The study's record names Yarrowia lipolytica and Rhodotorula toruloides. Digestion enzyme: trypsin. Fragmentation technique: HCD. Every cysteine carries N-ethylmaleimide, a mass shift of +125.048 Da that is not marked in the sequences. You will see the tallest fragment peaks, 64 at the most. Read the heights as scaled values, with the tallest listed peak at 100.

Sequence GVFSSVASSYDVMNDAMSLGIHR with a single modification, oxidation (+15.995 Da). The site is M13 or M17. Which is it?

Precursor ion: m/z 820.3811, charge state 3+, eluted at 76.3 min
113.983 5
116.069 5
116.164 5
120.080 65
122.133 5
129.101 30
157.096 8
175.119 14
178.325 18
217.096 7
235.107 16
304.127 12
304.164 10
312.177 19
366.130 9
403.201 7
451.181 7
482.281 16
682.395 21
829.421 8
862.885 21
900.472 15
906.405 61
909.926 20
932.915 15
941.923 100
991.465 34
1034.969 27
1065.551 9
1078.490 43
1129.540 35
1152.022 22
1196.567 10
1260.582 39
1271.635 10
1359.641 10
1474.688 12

It sits on M17: GVFSSVASSYDVMNDAM[Oxidation]SLGIHR. The ion evidence from y8 at 900.472 and y10 at 1129.540 matches a modified M17 and not a modification on M13.

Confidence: very high
Labelled peaks:
| m/z | ion |
|---|---|
| 120.08 | imm(F) |
| 129.10 | a2 |
| 157.10 | b2 |
| 175.12 | y1 |
| 217.10 | FS-18 internal |
| 235.11 | FS internal |
| 304.16 | b3 |
| 312.18 | y2 |
| 366.13 | SYD internal |
| 482.28 | y4 |
| 682.40 | y6 |
| 862.89 | y15(2+) |
| 900.47 | y8 |
| 906.41 | y16(2+) |
| 909.93 | y17-64(2+) |
| 932.92 | y17-18(2+) |
| 941.92 | y17(2+) |
| 991.47 | y18(2+) |
| 1034.97 | y19(2+) |
| 1078.49 | y20(2+) |
| 1129.54 | y10 |
| 1152.02 | y21(2+) |
| 1260.58 | y11 |
| 1359.64 | y12 |
| 1474.69 | y13 |